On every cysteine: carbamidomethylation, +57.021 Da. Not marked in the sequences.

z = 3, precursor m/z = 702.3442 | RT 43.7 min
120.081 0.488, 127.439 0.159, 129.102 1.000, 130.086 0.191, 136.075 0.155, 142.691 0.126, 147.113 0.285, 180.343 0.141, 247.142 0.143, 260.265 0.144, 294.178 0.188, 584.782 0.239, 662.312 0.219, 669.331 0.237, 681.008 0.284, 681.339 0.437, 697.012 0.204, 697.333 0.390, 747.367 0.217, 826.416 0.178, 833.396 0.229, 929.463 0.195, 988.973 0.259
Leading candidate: KYNQFFTHEQLLDM(ox)FK
ID confidence: 0.90
Not ruled out: none
Modified residues: oxidation on M14
Chemical formula: C98H141N23O27S
Calculated monoisotopic mass: 2104.0088 Da
Share of listed intensity explained: 60%
Cleavages seen: 7 of 15
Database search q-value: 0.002
Species: Caenorhabditis elegans
Order taken from the database: Y2-F5, F6-T7, H8-Q10, L12-M14
Peak annotations:
120.081  Imm-F
129.102  y1-H2O
130.086  y1-NH3
136.075  Imm-Y
147.113  y1
294.178  y2
662.312  b10^2
669.331  y5
681.339  b5
929.463  b7
988.973  y15^2

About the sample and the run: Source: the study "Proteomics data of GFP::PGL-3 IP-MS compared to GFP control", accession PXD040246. Sample source (organism): Caenorhabditis elegans. The sample: material: embryos; treatment: heat stress (26 °C); extract: GFP-Trap immunoprecipitation. Enzyme used for proteolysis: trypsin. Measured on Orbitrap Exploris 480 (HCD).